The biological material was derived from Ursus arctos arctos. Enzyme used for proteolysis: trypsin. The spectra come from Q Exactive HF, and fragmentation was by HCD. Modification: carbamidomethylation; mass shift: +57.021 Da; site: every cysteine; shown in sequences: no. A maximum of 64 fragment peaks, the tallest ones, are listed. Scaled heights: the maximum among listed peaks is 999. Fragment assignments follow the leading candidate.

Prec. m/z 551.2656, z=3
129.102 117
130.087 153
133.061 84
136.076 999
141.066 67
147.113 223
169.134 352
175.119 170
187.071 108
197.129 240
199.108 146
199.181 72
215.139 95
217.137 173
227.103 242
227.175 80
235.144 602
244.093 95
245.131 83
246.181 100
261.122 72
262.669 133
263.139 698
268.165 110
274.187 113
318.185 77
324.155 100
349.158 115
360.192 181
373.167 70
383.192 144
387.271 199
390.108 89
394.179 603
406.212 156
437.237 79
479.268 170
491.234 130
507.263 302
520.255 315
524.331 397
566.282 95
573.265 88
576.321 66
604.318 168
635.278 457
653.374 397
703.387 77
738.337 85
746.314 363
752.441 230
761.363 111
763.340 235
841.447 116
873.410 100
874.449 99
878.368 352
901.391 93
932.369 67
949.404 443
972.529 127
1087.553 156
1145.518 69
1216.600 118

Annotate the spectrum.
[(129.102, "y1-H2O"), (130.087, "y1-NH3"), (136.076, "immonium Y"), (147.113, "y1"), (169.134, "int. PV-CO"), (187.071, "int. AD"), (197.129, "int. PV"), (235.144, "a2"), (244.093, "int. DQ"), (245.131, "b2-H2O"), (246.181, "y2"), (263.139, "b2"), (268.165, "int. PVA"), (373.167, "y6-H2O++"), (383.192, "int. PVAD"), (390.108, "int. DNC"), (394.179, "b3"), (406.212, "y3"), (479.268, "a4"), (507.263, "b4"), (520.255, "y4"), (573.265, "y10++"), (576.321, "a5"), (604.318, "b5"), (635.278, "y5"), (703.387, "b6"), (746.314, "y6-NH3"), (763.340, "y6"), (878.368, "y7"), (932.369, "y8-NH3"), (949.404, "y8"), (1145.518, "y10")]

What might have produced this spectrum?
YVMLPVADQDNCVK
How sure: 99%

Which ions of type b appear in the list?
b2, b3, b4, b5 and b6.

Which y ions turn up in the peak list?
y1, y2, y3, y4, y5, y6, y7, y8 and y10.

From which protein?
Haptoglobin (A0A452S2W8, Ursus americanus), residues 238 to 251 (shared; other genes: 1).

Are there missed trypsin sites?
No site was missed.